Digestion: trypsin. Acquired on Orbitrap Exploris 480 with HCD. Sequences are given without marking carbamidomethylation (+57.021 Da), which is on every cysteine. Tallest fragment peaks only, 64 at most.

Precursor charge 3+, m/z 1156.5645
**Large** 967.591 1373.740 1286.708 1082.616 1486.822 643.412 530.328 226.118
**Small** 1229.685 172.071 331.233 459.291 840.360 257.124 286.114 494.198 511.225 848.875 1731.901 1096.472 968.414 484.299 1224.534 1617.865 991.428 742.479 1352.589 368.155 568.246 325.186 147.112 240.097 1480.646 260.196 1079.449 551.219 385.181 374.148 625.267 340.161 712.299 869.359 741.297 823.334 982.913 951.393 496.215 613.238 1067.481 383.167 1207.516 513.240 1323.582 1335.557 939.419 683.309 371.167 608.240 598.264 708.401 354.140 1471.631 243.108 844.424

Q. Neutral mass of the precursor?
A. 3466.672 Da, from (m/z − 1.00728) × 3.

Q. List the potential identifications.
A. GNNPQGGSQQQQQQQQNMLSGFDPQVLAQALK
Estimated confidence: confident, 99%
Lower-ranked matches: -

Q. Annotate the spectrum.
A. y1 147.112; b2 172.071; PQ internal 226.118; QN internal 243.108; QQ internal 257.124; y2 260.196; b3 286.114; PQV internal 325.186; y3 331.233; NPQ internal 340.161; QQN internal 371.167; QNM internal 374.148; b4 383.167; QQQ internal 385.181; y4 459.291; y9++ 484.299; b5-NH3 494.198; b5 511.225; QQQQ internal 513.240; y5 530.328; b6-NH3 551.219; b6 568.246; b7-NH3 608.240; b7 625.267; y6 643.412; b8 712.299; y7 742.479; b9-NH3 823.334; b9 840.360; b10-NH3 951.393; y9 967.591; b10 968.414; b11-NH3 1079.449; y10 1082.616; b11 1096.472; b12-NH3 1207.516; b12 1224.534; y11 1229.685; y12 1286.708; b13-NH3 1335.557; b13 1352.589; y13 1373.740; b14 1480.646; y14 1486.822; y15 1617.865; y16 1731.901

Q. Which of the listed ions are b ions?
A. b2, b3, b4, b5, b6, b7, b8, b9, b10, b11, b12, b13 and b14.

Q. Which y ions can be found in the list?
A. y1, y2, y3, y4, y5, y6, y7, y9, y10, y11, y12, y13, y14, y15 and y16.

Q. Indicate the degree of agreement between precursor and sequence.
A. The error is +2.0 ppm relative to the theoretical m/z of 1156.5622.

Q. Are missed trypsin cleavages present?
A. The peptide contains none.